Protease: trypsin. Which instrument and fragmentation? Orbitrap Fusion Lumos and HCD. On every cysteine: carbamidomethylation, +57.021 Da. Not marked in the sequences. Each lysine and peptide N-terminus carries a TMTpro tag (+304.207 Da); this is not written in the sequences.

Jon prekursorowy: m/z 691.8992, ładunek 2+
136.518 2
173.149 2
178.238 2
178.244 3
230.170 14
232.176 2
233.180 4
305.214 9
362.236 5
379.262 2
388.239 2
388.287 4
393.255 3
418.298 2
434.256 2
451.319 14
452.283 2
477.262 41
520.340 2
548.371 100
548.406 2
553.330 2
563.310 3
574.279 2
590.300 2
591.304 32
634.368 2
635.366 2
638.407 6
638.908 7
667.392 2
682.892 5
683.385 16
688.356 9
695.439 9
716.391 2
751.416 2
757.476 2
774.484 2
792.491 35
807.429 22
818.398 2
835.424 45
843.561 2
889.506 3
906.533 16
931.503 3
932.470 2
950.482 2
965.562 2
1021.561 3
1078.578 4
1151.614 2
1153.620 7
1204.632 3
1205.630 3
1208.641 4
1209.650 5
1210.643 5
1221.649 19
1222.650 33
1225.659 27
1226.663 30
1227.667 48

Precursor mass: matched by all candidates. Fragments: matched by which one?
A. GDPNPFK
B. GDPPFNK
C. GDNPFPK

Pick C, GDNPFPK. Looking at matched b and y ions, we get 8 for A, 6 for B and 12 for C.

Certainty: 0.99
Matched peaks:
| m/z | ion |
|---|---|
| 451.319 | y1 |
| 548.371 | y2 |
| 695.439 | y3 |
| 792.491 | y4 |
| 906.533 | y5 |
| 1021.561 | y6 |
| 362.236 | b1 |
| 477.262 | b2 |
| 591.304 | b3 |
| 688.356 | b4 |
| 835.424 | b5 |
| 932.470 | b6 |
| 774.484 | y4-18 |
| 388.239 | y4-17^2 |
| 889.506 | y5-17 |
| 574.279 | b3-17 |
| 818.398 | b5-17 |
| 563.310 | a3 |
| 807.429 | a5 |
| 682.892 | precursor-18^2 |
| 683.385 | precursor-17^2 |
| 305.214 | intact tag |